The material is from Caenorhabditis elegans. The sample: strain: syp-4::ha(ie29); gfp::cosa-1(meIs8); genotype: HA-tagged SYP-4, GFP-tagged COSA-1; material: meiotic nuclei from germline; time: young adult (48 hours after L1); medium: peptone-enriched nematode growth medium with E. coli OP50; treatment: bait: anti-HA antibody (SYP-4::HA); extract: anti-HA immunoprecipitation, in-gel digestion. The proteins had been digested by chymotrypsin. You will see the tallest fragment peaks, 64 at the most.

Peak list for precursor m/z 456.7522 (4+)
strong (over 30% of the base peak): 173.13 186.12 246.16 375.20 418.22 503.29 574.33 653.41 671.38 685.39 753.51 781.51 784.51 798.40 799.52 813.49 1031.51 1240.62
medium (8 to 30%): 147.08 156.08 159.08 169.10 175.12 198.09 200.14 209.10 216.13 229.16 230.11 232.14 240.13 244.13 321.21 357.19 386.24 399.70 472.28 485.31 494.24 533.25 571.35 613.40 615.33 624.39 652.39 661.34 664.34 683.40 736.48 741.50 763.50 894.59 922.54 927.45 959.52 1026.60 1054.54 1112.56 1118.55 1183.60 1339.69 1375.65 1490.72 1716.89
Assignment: GKSIVVGAGKEHKDGRW
Conf.: almost certain
PTMs: none
Formula: C80H130N26O23
Calculated mass: 1822.9802 Da
Mass error: -0.3 ppm
Intensity explained: 24%
Cleavages seen: 11 of 16
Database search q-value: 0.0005
From protein: WD_REPEATS_REGION domain-containing protein (CELE_T02H6.1, A9D0C6)
Termini: one end was not made by the enzyme
Order not fixed by the main ion series: G1-K2, S3-I4, G9-K10, G15-W17
Marked peaks:
| m/z | ion |
|---|---|
| 186.12 | b2 |
| 1240.62 | y11 |
| 418.22 | y3 |
| 798.40 | y6 |
| 169.10 | b2-17 |
| 1339.69 | y12 |
| 533.25 | y4 |
| 485.31 | b5 |
| 927.45 | y7 |
| 661.34 | y5 |
| 1112.56 | y9 |
| 1183.60 | y10 |
| 386.24 | b4 |
| 399.70 | y6^2+ |
| 1026.60 | b11 |